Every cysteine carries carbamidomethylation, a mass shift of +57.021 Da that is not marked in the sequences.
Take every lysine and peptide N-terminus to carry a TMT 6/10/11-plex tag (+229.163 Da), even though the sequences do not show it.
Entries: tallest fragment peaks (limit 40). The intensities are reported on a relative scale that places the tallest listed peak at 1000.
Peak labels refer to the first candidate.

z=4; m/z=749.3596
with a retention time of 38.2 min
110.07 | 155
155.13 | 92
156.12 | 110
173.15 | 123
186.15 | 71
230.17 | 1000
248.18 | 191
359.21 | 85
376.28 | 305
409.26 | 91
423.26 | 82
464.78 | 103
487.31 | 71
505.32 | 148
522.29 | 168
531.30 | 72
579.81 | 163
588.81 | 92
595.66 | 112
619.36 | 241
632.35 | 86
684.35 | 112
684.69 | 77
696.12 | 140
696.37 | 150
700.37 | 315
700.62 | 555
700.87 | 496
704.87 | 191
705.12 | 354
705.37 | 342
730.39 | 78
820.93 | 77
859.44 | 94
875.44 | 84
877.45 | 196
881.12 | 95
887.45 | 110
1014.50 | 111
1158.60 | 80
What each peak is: immonium H = 110.07, whole tag = 230.17, b1 = 359.21, y1 = 376.28, b3²⁺ = 423.26, b4-H3PO4²⁺ = 464.78, y2-H2O = 487.31, y2 = 505.32, b5-H3PO4²⁺ = 522.29, b6-H3PO4²⁺ = 579.81, y3 = 619.36, y4-H2O = 730.39, y10-H3PO4²⁺ = 820.93, y5-H2O = 859.44, y5 = 877.45, y6 = 1014.50, b6-H3PO4 = 1158.60
Potential peptides: {"EKET[Phospho]DDEKGT[Phospho]HEENEK": "firm"}
Modified residues: phosphorylation on T4 and phosphorylation on T10; Molecular formula: C108[13C]16H202N26[15N]4O50P2; Theoretical neutral mass: 2993.4079 Da; Precursor error: +0.4 ppm; Explained intensity: 44%; Cleavages seen: 7 of 15; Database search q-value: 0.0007; Source protein: RNA-binding protein NOB1, putative (PF3D7_0418700, Q8I1Q0); Location: 153-168; Protein's organism: Plasmodium falciparum; Precursor neutral mass: 2993.409 Da; Order not shown by the fragments: K2-E3, T4-T10

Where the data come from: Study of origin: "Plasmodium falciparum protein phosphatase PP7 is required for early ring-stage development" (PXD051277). The specimen is from Plasmodium falciparum 3D7. Conditions of this sample: strain: 3D7 DiCre PP7-HA:loxP; material: schizonts (saponin-lysed parasite pellet); medium: RPMI 1640 with Albumax II in human erythrocytes; extract: SMOAC phosphopeptide enrichment, basic reversed-phase fractionation; tmt channels: vehicle (DMSO) vs rapamycin-induced PP7 disruption, 5 each; fraction: fraction 4. Digest: trypsin. MS instrument: Orbitrap Eclipse | fragmentation: HCD.